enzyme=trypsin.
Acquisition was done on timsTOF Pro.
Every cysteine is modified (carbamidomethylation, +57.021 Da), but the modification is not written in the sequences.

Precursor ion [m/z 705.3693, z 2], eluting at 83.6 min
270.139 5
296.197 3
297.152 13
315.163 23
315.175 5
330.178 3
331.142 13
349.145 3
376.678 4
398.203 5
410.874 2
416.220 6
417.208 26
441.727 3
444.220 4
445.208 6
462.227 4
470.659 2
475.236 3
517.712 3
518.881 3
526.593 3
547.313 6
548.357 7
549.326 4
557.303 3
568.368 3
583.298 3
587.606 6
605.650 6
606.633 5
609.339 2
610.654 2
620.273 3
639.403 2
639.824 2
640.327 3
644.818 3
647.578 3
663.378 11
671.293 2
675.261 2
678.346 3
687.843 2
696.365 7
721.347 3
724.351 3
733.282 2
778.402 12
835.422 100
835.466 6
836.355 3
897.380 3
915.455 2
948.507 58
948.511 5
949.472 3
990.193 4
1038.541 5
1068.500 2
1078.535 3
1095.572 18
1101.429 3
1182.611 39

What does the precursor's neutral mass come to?
1408.724 Da, from (m/z − 1.00728) × 2.

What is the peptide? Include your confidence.
LNSFLGDDIFLR
Confidence in the match: secure, 99%

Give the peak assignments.
b3-H2O at 297.15 | b3 at 315.16 | int. NSF at 349.15 | b4-H2O at 444.22 | b4-NH3 at 445.21 | b4 at 462.23 | y4 at 548.36 | b5-H2O at 557.30 | y10-NH3++ at 583.30 | y11-H2O++ at 639.82 | y11-H2O++ M+1 at 640.33 | y5 at 663.38 | precursor-H2O++ at 696.37 | y6 at 778.40 | y7 at 835.42 | y8 at 948.51 | y9-NH3 at 1078.54 | y9 at 1095.57 | y10 at 1182.61

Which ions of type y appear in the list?
y4, y5, y6, y7, y8, y9 and y10.

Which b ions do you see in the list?
b3 and b4.

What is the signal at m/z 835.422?
m/z 835.422 is labelled y7, which refers to the last 7 residues (GDDIFLR), charge 1+.

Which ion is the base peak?
Ion: y7. m/z: 835.422. Corresponds to the last 7 residues (GDDIFLR), charge 1+.